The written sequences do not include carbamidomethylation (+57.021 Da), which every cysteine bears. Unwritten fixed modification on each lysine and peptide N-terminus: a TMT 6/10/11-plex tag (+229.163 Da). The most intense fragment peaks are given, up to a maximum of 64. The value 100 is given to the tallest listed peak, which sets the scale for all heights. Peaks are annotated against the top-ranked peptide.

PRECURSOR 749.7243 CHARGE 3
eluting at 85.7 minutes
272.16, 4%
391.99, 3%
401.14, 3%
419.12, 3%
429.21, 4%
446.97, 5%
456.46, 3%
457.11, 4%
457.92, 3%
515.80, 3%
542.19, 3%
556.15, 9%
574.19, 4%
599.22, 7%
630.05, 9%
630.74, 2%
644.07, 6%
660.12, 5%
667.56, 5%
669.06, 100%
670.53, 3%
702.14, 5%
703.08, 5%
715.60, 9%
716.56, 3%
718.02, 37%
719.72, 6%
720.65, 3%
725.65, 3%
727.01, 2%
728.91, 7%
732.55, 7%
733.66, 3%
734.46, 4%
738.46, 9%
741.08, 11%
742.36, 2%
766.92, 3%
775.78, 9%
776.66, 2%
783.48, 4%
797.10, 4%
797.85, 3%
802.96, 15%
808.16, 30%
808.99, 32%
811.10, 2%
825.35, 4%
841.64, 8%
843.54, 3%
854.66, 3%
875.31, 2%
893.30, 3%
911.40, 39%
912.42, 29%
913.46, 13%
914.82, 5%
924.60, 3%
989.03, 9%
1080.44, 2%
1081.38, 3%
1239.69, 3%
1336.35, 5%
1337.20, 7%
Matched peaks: 272.16 y2 +PR, 644.07 y5 +QDE, 669.06 y12 2+, 429.21 b2 +AQ, 542.19 b3 +L, 599.22 b4 +G, 783.48 b6 +PS, 911.40 b7 +Q, 766.92 b13 2+, 893.30 b7-H2O, 912.42 b7 iso1
Best match: AQLGPSQPPDLAQAQDEPR - 0.99
PTMs: only the fixed ones; Chemical formula: C93[13C]4H156N27[15N]O33; Monoisotopic mass: 2246.1494 Da; Precursor mass error: +0.7 ppm; Specificity: one end was not made by the enzyme; Residues whose order the peaks leave open: A1-Q2, P5-S6, P8-Q13, Q15-E17, P18-R19

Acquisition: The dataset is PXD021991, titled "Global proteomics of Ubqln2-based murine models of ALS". Organisms in this study: Homo sapiens and Mus musculus. Conditions of this sample: material: hippocampus; tmt channels: Ubqln2 knockout and wild type littermates mixed; method: TMT10-plex SPS-MS3, Orbitrap Fusion; fraction: 10. Digestion was done with trypsin. Ion dissociation was performed by CID. Fragment masses are of low resolution, good to about 0.5 m/z.